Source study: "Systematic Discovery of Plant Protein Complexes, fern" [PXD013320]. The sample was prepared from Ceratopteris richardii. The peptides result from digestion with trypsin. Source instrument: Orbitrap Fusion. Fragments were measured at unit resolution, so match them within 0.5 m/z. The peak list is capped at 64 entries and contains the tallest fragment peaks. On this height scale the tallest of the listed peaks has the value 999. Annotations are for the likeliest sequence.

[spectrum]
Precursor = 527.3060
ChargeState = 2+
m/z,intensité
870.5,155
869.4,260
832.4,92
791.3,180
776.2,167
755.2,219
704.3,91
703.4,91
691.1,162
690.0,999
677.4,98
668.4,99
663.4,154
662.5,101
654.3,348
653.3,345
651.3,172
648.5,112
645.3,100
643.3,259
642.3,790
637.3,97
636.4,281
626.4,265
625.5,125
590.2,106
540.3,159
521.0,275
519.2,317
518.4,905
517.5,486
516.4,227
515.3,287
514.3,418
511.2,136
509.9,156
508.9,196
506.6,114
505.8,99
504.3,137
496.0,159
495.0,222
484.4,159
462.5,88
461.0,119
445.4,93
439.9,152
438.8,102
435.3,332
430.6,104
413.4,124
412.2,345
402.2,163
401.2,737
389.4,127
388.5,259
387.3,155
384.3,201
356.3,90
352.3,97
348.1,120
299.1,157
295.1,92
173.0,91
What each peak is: y3 = 401.2, y4 = 514.3, y5 = 642.3, y6 = 755.2, y7 = 869.4, y7(2+) = 435.3, b3 = 299.1, b4 = 412.2, b5 = 540.3, b6 = 653.3, parent-H2O(2+) = 518.4, y3 isotope = 402.2, b4 isotope = 413.4, y5 isotope = 643.3, y7 isotope = 870.5
Peptide call: LANIQIPER, 99%
Calculated mass: 1052.5978 Da; Matched intensity: 38%; Cleavages seen: 5 of 8; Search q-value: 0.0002